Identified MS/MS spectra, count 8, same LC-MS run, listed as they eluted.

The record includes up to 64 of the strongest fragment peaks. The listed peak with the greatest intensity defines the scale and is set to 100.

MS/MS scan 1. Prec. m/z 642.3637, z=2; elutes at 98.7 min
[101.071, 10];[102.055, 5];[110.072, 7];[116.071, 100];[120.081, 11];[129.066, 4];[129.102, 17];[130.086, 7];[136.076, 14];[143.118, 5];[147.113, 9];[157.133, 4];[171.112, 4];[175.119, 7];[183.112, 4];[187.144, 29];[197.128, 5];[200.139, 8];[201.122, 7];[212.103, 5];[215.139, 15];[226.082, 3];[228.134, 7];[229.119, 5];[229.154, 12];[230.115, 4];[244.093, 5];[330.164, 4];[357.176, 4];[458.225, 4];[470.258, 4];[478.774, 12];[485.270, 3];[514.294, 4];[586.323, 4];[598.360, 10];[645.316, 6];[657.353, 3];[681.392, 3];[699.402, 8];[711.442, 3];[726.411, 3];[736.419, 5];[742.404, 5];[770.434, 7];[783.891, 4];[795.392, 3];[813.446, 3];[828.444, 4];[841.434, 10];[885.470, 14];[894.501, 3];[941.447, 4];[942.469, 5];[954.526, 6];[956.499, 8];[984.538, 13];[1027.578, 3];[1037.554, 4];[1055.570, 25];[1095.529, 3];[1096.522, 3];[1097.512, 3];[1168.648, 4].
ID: TLDQKLEGVALP
Confidence: 0.99
Molecular formula: C57H98N14O19 | Bonds covered: 10 of 11 | Precursor neutral mass: 1282.713 Da
Labelled peaks: 101.071 [imm. Q], 102.055 [imm. E], 116.071 [y1], 143.118 [int VA-28], 171.112 [int VA], 187.144 [a2], 197.128 [b2-18], 201.122 [int LD-28], 215.139 [b2], 228.134 [int GVA], 229.119 [int LD], 229.154 [y2], 244.093 [int DQ], 330.164 [b3], 357.176 [int LDQ], 458.225 [b4], 485.270 [int LDQK], 586.323 [b5], 681.392 [b6-18], 699.402 [b6], 828.444 [b7], 885.470 [b8], 984.538 [b9], 1027.578 [a10], 1037.554 [b10-18], 1055.570 [b10], 1168.648 [b11]

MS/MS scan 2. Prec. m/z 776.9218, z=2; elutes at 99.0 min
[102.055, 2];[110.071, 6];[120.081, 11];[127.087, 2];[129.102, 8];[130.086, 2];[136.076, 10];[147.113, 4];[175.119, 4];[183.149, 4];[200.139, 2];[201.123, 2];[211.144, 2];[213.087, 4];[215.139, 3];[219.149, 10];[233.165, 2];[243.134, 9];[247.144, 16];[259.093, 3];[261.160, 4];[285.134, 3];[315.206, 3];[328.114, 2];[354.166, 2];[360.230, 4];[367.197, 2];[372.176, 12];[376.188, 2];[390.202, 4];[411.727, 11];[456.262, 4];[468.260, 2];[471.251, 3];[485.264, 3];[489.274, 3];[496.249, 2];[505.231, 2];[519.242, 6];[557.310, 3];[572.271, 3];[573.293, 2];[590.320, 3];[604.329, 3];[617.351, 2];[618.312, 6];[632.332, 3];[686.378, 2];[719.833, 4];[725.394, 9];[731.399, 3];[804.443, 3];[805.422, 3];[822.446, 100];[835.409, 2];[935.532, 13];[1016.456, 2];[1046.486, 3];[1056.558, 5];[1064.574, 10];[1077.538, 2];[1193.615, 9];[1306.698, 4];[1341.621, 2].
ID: VFLEELPPATPSPR
Confidence: 0.99
Molecular formula: C72H113N17O21 | Bonds covered: 9 of 13 | Precursor neutral mass: 1551.829 Da
Labelled peaks: 102.055 [imm. E], 120.081 [imm. F], 175.119 [y1], 183.149 [int LP-28], 211.144 [int LP], 215.139 [int LE-28], 219.149 [a2], 233.165 [int FL-28], 243.134 [int LE], 247.144 [b2], 259.093 [int EE], 261.160 [int FL], 354.166 [int LEE-18], 360.230 [b3], 367.197 [int PPAT], 372.176 [int LEE], 390.202 [int FLE], 411.727 [y8^2+], 456.262 [y4], 485.264 [int LEEL], 489.274 [b4], 519.242 [int FLEE], 557.310 [y5], 590.320 [a5], 618.312 [b5], 725.394 [y7], 731.399 [b6], 804.443 [y8-18], 805.422 [y8-17], 822.446 [y8], 935.532 [y9], 1064.574 [y10], 1193.615 [y11], 1306.698 [y12]

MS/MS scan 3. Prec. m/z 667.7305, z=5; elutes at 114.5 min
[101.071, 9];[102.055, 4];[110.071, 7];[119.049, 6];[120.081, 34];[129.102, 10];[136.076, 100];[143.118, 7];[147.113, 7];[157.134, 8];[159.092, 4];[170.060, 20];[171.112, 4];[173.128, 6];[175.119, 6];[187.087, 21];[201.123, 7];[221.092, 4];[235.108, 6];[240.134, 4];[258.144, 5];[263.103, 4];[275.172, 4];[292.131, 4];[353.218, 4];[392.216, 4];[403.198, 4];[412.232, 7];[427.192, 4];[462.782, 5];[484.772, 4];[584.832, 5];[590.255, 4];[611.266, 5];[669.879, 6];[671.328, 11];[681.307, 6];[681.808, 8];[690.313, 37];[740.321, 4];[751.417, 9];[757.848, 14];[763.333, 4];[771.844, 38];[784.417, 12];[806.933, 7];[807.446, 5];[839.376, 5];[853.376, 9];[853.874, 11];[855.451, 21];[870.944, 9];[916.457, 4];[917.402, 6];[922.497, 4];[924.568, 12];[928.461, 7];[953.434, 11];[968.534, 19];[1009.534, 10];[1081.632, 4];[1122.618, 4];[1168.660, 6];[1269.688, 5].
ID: AIGHNHEGHPNTNYYQYGLSILALC[+57.0215]VHQK
Confidence: 0.99
Molecular formula: C148H220N44O43S | Bonds covered: 15 of 28 | Precursor neutral mass: 3333.616 Da
Labelled peaks: 101.071 [imm. Q], 102.055 [imm. E], 110.071 [imm. H], 129.102 [y1-18], 136.076 [imm. Y], 143.118 [int IG-28], 147.113 [y1], 157.134 [a2], 171.112 [int IG], 173.128 [int LS-28], 201.123 [int LS], 221.092 [int YG], 258.144 [y2-17], 275.172 [y2], 292.131 [int YQ], 412.232 [y3], 427.192 [int PNTN], 484.772 [y8^2+], 584.832 [y10^2+], 590.255 [int PNTNY], 669.879 [y12^2+], 671.328 [y5], 681.307 [b13-18^2+], 681.808 [b13-17^2+], 690.313 [b13^2+], 751.417 [y13^2+], 763.333 [b14-17^2+], 771.844 [b14^2+], 784.417 [y6], 806.933 [y14-17^2+], 853.376 [b15^2+], 853.874 [b15^2+ isotope], 855.451 [y7], 917.402 [b16^2+], 953.434 [b9], 968.534 [y8], 1081.632 [y9], 1168.660 [y10]
Probably mixed in: FDGGEEVFLSGEFNSLKK (3+, m/z 668.33): 263.103 [b2], 922.497 [y8], 1009.534 [y9], 1122.618 [y10], 1269.688 [y11]

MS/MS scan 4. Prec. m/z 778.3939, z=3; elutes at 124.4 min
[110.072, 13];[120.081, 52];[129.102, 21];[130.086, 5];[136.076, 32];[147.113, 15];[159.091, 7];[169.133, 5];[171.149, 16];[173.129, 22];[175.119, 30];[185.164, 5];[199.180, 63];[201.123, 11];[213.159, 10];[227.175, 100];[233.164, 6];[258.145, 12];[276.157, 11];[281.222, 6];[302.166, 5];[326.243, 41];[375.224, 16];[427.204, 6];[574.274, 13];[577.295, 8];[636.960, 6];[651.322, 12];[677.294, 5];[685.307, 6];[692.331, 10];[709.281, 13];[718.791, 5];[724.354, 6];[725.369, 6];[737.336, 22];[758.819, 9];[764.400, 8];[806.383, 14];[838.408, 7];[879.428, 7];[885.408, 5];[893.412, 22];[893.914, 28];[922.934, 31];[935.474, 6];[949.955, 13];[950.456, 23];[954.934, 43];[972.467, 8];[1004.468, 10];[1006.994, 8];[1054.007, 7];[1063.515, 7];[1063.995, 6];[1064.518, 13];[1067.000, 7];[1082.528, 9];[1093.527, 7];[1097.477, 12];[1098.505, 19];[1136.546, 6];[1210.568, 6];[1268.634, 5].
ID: LLVVPM[+15.9949]DGSHWFTMQTVVEK
Confidence: 0.85
Molecular formula: C106H165N25O30S2 | Bonds covered: 7 of 19 | Precursor neutral mass: 2332.160 Da
Labelled peaks: 110.072 [imm. H], 120.081 [imm. F], 129.102 [y1-18], 130.086 [y1-17], 147.113 [y1], 159.091 [imm. W], 173.129 [int TV-28], 185.164 [int LV-28], 199.180 [a2], 201.123 [int TV], 213.159 [int LV], 227.175 [b2], 258.145 [y2-18], 276.157 [y2], 326.243 [b3], 375.224 [y3], 922.934 [y16-64^2+], 954.934 [y16^2+], 972.467 [y17-64^2+], 1004.468 [y17^2+], 1054.007 [y18^2+], 1268.634 [y10]

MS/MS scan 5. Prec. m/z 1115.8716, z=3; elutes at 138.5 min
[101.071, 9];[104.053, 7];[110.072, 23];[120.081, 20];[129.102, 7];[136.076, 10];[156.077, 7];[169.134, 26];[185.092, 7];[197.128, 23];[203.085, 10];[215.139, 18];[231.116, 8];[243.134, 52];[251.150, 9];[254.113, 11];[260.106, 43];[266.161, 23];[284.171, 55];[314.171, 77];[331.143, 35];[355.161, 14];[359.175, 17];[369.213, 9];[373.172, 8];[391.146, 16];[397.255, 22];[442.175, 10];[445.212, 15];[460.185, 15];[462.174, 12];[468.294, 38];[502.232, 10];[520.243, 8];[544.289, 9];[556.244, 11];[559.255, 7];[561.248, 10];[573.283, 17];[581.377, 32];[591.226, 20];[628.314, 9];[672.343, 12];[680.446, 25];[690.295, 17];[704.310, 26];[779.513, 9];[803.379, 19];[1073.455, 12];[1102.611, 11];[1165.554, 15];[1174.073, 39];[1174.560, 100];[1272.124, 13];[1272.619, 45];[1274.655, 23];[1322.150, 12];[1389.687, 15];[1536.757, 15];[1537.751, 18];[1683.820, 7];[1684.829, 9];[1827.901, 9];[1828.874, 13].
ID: IEAMQMVPVPSSTFGSFFDGDC[+57.0215]YVVLAIHK
Confidence: 0.99
Molecular formula: C152H229N35O44S3 | Bonds covered: 16 of 29 | Precursor neutral mass: 3344.593 Da
Labelled peaks: 101.071 [imm. Q], 104.053 [imm. M], 110.072 [imm. H], 120.081 [imm. F], 129.102 [y1-18], 136.076 [imm. Y], 169.134 [int VP-28], 185.092 [int PS], 197.128 [int VP], 203.085 [int AM], 215.139 [a2], 231.116 [int MV], 243.134 [b2], 251.150 [int IH], 260.106 [int MQ], 266.161 [y2-18], 284.171 [y2], 314.171 [b3], 331.143 [int AMQ], 359.175 [int QMV], 373.172 [int PSST], 391.146 [int MQM], 397.255 [y3], 445.212 [b4], 460.185 [int EAMQ], 468.294 [y4], 520.243 [int PSSTF], 556.244 [b5-17], 581.377 [y5], 680.446 [y6], 704.310 [b6], 779.513 [y7], 803.379 [b7], 1102.611 [y9], 1272.124 [y23^2+], 1274.655 [y11], 1389.687 [y12], 1536.757 [y13], 1537.751 [y13 isotope], 1683.820 [y14], 1684.829 [y14 isotope]

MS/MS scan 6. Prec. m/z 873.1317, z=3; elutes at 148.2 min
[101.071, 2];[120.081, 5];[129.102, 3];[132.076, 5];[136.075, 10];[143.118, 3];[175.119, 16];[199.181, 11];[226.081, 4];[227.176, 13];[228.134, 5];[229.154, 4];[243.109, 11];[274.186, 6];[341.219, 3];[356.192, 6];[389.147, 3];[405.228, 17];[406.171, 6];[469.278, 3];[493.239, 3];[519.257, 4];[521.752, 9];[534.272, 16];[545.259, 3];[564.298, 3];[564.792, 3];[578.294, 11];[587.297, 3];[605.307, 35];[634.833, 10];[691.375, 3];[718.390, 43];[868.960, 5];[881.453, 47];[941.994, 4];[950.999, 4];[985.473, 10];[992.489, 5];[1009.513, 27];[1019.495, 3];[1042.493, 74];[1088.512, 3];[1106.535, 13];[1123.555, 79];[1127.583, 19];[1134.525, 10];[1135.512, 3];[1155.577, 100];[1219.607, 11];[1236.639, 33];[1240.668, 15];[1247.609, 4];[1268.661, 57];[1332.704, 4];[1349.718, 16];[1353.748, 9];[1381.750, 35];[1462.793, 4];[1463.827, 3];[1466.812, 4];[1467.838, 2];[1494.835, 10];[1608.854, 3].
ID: [-17.0265]-QFLNRDDIGIILINQYIAEMVR
Confidence: 0.99
Molecular formula: C118H189N31O34S | Bonds covered: 14 of 21 | Precursor neutral mass: 2616.373 Da
Labelled peaks: 101.071 [imm. Q], 120.081 [imm. F], 136.075 [imm. Y], 175.119 [y1], 199.181 [int II-28], 227.176 [int II], 228.134 [int LN], 243.109 [int NQ], 274.186 [y2], 341.219 [int LIN], 356.192 [int INQ], 405.228 [y3], 406.171 [int NQY], 469.278 [int LINQ], 493.239 [b8^2+], 519.257 [int INQY], 521.752 [b9^2+], 534.272 [y4], 578.294 [b10^2+], 587.297 [y5-18], 605.307 [y5], 634.833 [b11^2+], 691.375 [b12^2+], 718.390 [y6], 868.960 [b15^2+], 881.453 [y7], 941.994 [b16-17^2+], 985.473 [b8], 992.489 [y8-17], 1009.513 [y8], 1042.493 [b9], 1106.535 [y9-17], 1123.555 [y9], 1127.583 [a10], 1155.577 [b10], 1219.607 [y10-17], 1236.639 [y10], 1240.668 [a11], 1268.661 [b11], 1332.704 [y11-17], 1349.718 [y11], 1353.748 [a12], 1381.750 [b12], 1462.793 [y12], 1494.835 [b13]

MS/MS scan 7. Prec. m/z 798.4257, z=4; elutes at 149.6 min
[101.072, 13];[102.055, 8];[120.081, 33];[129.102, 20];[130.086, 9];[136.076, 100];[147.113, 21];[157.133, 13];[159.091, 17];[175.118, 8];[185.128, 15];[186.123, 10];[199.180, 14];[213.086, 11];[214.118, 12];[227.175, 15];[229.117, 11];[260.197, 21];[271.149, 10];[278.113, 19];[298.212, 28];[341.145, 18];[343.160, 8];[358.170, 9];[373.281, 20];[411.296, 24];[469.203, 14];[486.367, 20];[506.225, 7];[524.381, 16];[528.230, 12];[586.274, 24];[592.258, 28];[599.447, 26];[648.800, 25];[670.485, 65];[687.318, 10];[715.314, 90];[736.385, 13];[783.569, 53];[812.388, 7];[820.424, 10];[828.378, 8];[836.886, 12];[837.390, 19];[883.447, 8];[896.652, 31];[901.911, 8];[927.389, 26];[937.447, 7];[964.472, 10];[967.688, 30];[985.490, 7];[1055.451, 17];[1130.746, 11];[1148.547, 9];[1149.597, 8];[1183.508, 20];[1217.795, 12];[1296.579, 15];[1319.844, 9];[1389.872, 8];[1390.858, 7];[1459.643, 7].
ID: NRWEEPDQQLYNVEATSYALLALLLLK
Confidence: 0.99
Molecular formula: C146H228N36O44 | Bonds covered: 20 of 26 | Precursor neutral mass: 3189.674 Da
Labelled peaks: 101.072 [imm. Q], 102.055 [imm. E], 129.102 [y1-18], 130.086 [y1-17], 136.076 [imm. Y], 147.113 [y1], 157.133 [int AL-28], 159.091 [imm. W], 185.128 [int AL], 186.123 [int NV-28], 199.180 [int LL-28], 213.086 [int PD], 214.118 [int NV], 227.175 [int LL], 229.117 [b3^2+], 260.197 [y2], 271.149 [b2], 278.113 [int YN], 298.212 [int ALL], 341.145 [int PDQ], 343.160 [int NVE], 373.281 [y3], 411.296 [int LLAL], 469.203 [int PDQQ], 486.367 [y4], 506.225 [int YNVE], 528.230 [b8^2+], 586.274 [b4], 592.258 [b9^2+], 599.447 [y5], 648.800 [b10^2+], 670.485 [y6], 687.318 [a5], 715.314 [b5], 783.569 [y7], 828.378 [b13-17^2+], 836.886 [b13^2+], 837.390 [b13^2+ isotope], 896.652 [y8], 927.389 [b7], 967.688 [y9], 1055.451 [b8], 1130.746 [y10], 1183.508 [b9], 1389.872 [y13]

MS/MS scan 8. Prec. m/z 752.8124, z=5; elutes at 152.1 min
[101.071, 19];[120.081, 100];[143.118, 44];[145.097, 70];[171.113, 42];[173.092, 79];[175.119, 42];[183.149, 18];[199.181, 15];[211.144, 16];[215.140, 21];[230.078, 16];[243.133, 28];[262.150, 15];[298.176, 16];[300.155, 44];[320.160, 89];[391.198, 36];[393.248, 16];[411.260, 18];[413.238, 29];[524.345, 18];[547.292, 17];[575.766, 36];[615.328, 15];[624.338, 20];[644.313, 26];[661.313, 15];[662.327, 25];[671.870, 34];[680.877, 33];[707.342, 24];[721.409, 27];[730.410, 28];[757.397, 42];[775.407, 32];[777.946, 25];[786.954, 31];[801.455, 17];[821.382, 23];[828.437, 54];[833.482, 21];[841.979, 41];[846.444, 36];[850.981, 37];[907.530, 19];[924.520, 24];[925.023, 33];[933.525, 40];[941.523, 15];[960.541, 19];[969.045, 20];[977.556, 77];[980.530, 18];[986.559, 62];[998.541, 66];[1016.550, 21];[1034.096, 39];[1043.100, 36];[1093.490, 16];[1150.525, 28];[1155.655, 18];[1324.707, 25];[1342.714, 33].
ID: NDLAHGVNSGQGLGIEIIGTLQLVLC[+57.0215]VLATTDRRR
Confidence: 0.90
Molecular formula: C160H275N51O51S | Bonds covered: 14 of 34 | Precursor neutral mass: 3759.026 Da
Labelled peaks: 101.071 [imm. Q], 175.119 [y1], 230.078 [b2], 300.155 [int DLA], 413.238 [int LGIE], 575.766 [b12^2+], 615.328 [y10-18^2+], 624.338 [y10^2+], 671.870 [y11-18^2+], 680.877 [y11^2+], 707.342 [b7], 721.409 [y12-18^2+], 730.410 [y12^2+], 777.946 [y13-18^2+], 786.954 [y13^2+], 821.382 [b8], 841.979 [y14-18^2+], 850.981 [y14^2+], 907.530 [y15^2+], 977.556 [y17-18^2+], 986.559 [y17^2+], 1034.096 [y18-18^2+], 1043.100 [y18^2+], 1093.490 [b11], 1150.525 [b12], 1155.655 [y20-17^2+]

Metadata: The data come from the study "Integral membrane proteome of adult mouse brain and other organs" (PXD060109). The specimen is from Mus musculus. Experimental condition: genotype: wild type; material: kidney; extract: integral membrane fraction (carbonate-extracted); time: adult. Proteins were proteolysed with trypsin.